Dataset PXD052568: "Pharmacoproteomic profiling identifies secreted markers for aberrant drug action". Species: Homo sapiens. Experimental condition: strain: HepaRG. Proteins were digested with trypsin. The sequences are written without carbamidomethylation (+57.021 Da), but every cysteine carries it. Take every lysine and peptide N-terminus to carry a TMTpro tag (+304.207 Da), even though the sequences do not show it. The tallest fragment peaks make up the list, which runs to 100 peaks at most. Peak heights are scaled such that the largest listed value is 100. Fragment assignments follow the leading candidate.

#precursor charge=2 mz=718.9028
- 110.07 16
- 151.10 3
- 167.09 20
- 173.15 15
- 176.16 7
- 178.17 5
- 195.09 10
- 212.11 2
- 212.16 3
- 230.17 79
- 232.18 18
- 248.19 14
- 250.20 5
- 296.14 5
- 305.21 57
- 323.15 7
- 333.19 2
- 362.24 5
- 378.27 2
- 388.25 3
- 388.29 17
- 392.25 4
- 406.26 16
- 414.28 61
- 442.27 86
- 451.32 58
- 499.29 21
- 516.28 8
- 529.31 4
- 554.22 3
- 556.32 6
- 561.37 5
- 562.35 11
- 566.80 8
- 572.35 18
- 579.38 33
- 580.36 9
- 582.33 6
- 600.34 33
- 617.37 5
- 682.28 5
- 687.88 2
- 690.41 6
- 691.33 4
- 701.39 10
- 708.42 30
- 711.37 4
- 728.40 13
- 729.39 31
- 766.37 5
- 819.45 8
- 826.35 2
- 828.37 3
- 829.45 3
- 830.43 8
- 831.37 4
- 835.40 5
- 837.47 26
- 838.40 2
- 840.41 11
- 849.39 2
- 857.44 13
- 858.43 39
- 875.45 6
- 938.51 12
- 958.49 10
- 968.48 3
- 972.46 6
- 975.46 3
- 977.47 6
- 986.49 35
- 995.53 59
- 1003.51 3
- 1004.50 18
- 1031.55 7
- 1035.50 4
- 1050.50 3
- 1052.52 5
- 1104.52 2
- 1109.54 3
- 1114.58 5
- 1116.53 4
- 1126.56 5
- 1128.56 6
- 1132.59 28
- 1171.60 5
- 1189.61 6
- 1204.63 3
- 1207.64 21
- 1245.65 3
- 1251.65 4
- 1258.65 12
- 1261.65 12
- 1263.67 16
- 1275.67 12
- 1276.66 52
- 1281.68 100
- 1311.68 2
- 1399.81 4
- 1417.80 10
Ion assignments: 451.32 (y1); 579.38 (y2); 708.42 (y3); 837.47 (y4); 938.51 (y5); 995.53 (y6); 442.27 (b1); 499.29 (b2); 600.34 (b3); 729.39 (b4); 858.43 (b5); 986.49 (b6); 561.37 (y2-H2O); 562.35 (y2-NH3); 690.41 (y3-H2O); 819.45 (y4-H2O); 582.33 (b3-H2O); 711.37 (b4-H2O); 840.41 (b5-H2O); 968.48 (b6-H2O); 414.28 (a1); 572.35 (a3); 701.39 (a4); 830.43 (a5); 958.49 (a6); 110.07 (imm(H)); 305.21 (intact tag)
Peptide candidates:
1. HGTEEQK: firm
Molecular formula: C49[13C]14H103N13[15N]4O20
Monoisotopic mass: 1435.7916 Da
Precursor error: -0.4 ppm
Intensity explained: 49%
Bonds covered: 6 of 6
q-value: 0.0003
From protein: Short/branched chain specific acyl-CoA dehydrogenase, mitochondrial (ACADSB, P45954)
Protein positions: 153-159
Species: Homo sapiens
Residues the ladder does not order: none